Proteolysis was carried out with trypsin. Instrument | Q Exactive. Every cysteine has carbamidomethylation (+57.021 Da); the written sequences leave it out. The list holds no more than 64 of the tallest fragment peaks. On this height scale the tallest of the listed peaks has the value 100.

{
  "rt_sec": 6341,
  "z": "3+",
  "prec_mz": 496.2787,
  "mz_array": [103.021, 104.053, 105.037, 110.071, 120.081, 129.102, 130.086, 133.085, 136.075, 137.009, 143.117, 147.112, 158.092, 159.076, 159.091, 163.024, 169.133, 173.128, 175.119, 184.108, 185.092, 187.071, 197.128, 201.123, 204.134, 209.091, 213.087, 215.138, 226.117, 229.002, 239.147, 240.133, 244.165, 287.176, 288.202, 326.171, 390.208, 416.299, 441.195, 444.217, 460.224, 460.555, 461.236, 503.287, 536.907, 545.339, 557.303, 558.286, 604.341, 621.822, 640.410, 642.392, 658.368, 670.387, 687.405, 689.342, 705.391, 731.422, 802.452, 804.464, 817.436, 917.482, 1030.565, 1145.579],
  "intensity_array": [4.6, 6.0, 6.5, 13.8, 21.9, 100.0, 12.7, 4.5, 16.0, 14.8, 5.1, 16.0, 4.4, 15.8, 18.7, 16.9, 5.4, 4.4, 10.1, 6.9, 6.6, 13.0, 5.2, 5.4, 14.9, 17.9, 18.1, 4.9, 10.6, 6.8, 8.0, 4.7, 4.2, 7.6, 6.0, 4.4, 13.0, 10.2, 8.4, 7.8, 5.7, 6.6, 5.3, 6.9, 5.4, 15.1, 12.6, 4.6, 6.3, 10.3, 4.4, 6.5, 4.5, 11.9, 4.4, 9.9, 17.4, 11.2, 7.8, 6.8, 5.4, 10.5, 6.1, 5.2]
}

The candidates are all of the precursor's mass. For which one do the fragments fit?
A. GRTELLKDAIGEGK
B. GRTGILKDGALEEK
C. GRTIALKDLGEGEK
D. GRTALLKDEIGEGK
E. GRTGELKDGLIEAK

A fits best. Compare the matched b and y ions: 8 for A, 2 for B, 2 for C, 4 for D and 2 for E.

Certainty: firm
Interpreted peaks: 129.102 y1-H2O, 130.086 y1-NH3, 147.112 y1, 158.092 b3^2+, 204.134 y2, 444.217 b4, 557.303 b5, 642.392 a6, 670.387 b6, 689.342 y7, 817.436 y8